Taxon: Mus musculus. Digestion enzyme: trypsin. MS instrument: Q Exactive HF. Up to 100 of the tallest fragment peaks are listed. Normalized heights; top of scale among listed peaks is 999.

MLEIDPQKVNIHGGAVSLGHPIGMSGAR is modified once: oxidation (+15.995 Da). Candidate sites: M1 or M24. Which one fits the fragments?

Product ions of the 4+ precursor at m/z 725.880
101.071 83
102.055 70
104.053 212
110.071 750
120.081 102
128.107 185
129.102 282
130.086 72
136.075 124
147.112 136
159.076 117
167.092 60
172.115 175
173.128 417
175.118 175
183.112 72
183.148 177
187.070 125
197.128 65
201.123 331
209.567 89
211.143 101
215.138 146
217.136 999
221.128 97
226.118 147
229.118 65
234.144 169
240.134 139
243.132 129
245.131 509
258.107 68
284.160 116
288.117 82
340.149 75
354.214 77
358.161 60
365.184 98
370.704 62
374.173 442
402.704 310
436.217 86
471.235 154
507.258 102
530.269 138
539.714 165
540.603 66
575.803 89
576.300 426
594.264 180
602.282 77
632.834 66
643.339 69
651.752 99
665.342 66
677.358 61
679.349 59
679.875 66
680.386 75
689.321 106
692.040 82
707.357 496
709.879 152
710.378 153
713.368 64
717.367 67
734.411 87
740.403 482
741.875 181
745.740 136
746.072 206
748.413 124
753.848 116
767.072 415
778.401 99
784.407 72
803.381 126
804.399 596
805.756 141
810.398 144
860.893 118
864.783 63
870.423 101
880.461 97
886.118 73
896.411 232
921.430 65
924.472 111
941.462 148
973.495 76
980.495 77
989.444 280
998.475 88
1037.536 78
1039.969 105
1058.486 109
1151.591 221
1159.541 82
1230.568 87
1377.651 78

M24, not M1, is consistent with b2+ at 245.131, y7+ at 707.357 and y8+ at 804.399. Position of the modification: M24. Written out: MLEIDPQKVNIHGGAVSLGHPIGM[Oxidation]SGAR.

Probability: 99%
Identified fragments: 217.136 -> a2+ | 110.071 -> imm. H | 804.399 -> y8+ | 245.131 -> b2+ | 707.357 -> y7+ | 740.403 -> y8-CH4SO+ | 374.173 -> b3+ | 576.300 -> b10-NH3++ | 173.128 -> internal SL-CO | 767.072 -> y23+++ | 201.123 -> internal SL | 402.704 -> y8++ | 1151.591 -> b10-NH3+ | 104.053 -> imm. M | 741.875 -> y16++ | 594.264 -> y6+ | 183.148 -> internal PI-CO | 175.118 -> y1+ | 471.235 -> y9++ | 710.378 -> b12++ isotope | 709.879 -> b12++ | 941.462 -> y9+ | 226.118 -> internal PQ | 215.138 -> internal LE-CO | 810.398 -> y17++ | 530.269 -> y6-CH4SO+ | 243.132 -> internal LE | 211.143 -> internal PI | 778.401 -> y17-CH4SO++ | 575.803 -> b10-H2O++ | 998.475 -> y10+ | 101.071 -> imm. Q | 692.040 -> y21+++ | 1037.536 -> y21++ | 354.214 -> internal PQK | 602.282 -> b5+ | 973.495 -> y20++ | 340.149 -> internal EID-H2O | 886.118 -> y26+++ | 183.112 -> internal SL-H2O | 102.055 -> imm. E | 632.834 -> b11-NH3++ | 540.603 -> y17+++ | 229.118 -> internal ID | 713.368 -> y15++ | 370.704 -> y8-CH4SO++ | 358.161 -> internal EID